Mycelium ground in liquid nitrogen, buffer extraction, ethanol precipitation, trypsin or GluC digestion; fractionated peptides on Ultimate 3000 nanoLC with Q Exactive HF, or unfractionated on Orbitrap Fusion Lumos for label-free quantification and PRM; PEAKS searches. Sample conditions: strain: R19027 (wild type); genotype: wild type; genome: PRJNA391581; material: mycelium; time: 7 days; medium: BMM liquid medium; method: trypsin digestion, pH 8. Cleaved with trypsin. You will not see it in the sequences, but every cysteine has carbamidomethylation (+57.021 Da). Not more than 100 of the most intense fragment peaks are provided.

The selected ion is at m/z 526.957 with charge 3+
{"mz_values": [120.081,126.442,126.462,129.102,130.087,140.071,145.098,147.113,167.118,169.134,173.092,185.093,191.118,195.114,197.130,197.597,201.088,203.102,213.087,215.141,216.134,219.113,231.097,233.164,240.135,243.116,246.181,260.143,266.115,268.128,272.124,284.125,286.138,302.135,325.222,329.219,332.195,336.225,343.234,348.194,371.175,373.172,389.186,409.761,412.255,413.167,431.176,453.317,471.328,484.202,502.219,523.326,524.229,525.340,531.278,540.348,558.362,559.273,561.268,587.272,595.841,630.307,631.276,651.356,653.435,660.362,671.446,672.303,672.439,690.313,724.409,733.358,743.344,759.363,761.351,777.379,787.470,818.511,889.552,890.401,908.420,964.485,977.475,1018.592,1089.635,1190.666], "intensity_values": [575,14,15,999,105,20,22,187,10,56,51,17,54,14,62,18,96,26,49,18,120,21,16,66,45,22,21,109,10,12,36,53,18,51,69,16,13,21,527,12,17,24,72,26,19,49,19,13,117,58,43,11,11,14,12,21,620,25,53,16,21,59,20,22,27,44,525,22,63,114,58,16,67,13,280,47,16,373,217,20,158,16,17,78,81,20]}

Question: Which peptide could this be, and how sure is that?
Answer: MKETAEAFLSKPVK
Reliability: 0.99

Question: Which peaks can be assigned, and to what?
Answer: 147.113 y1 | 246.181 y2 | 343.234 y3 | 471.328 y4 | 558.362 y5 | 671.446 y6 | 336.225 y6++ | 818.511 y7 | 409.761 y7++ | 889.552 y8 | 1018.592 y9 | 1089.635 y10 | 1190.666 y11 | 595.841 y11++ | 660.362 y12++ | 724.409 y13++ | 260.143 b2 | 389.186 b3 | 561.268 b5 | 690.313 b6 | 761.351 b7 | 908.420 b8 | 129.102 y1-H2O | 130.087 y1-NH3 | 325.222 y3-H2O | 453.317 y4-H2O | 540.348 y5-H2O | 653.435 y6-H2O | 651.356 y12-H2O++ | 243.116 b2-NH3 | 371.175 b3-H2O | 672.303 b6-H2O | 743.344 b7-H2O | 890.401 b8-H2O | 733.358 a7 | 145.098 int. TA-CO | 169.134 int. PV-CO | 173.092 int. TA | 191.118 int. AF-CO | 197.130 int. PV | 201.088 int. AE | 203.102 int. ET-CO | 213.087 int. ET-H2O | 216.134 int. SK | 219.113 int. AF | 231.097 int. ET | 272.124 int. AEA | 284.125 int. ETA-H2O | 302.135 int. ETA | 329.219 int. LSK | 332.195 int. AFL | 348.194 int. FLS | 373.172 int. TAEA | 412.255 int. SKPV | 431.176 int. ETAE | 120.081 immonium F

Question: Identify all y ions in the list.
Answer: y1, y2, y3, y4, y5, y6, y7, y8, y9, y10, y11, y12 and y13.

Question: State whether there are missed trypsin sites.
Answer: 1 found, after K2.